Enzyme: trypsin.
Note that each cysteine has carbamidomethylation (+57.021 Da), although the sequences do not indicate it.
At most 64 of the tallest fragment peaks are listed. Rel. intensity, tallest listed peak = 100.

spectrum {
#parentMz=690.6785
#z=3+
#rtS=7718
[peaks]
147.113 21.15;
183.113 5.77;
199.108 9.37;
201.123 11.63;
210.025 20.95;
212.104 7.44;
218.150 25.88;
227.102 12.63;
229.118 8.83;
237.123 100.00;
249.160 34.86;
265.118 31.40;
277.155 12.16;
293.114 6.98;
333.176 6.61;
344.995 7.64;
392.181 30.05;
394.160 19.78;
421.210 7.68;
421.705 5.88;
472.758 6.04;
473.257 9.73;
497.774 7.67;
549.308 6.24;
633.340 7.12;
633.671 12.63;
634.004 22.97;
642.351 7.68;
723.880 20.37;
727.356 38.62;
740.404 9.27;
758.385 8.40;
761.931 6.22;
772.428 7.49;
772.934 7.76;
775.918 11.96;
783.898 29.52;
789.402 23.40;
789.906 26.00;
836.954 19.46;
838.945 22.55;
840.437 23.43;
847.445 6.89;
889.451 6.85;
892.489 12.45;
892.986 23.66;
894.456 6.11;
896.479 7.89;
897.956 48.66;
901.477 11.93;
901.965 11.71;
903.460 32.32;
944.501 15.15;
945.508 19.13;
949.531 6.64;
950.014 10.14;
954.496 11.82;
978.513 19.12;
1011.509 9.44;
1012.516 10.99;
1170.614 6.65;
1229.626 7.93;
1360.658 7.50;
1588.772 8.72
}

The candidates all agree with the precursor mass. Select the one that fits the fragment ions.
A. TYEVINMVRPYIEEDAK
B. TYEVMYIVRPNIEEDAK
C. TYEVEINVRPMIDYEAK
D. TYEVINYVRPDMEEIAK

B, that is, TYEVMYIVRPNIEEDAK. Matched b and y fragment ions: 8 for A, 11 for B, 7 for C and 7 for D.

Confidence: 0.99
Explained peaks:
y1: 147.113
y2-17: 201.123
y2: 218.150
a2: 237.123
b2: 265.118
y3: 333.176
int YEV: 392.181
b3: 394.160
y11-18^2: 633.340
y11^2: 642.351
y12^2: 723.880
y13^2: 789.402
y13^2 13C: 789.906
y14^2: 838.945
y15-18^2: 894.456
y15^2: 903.460
y10: 1170.614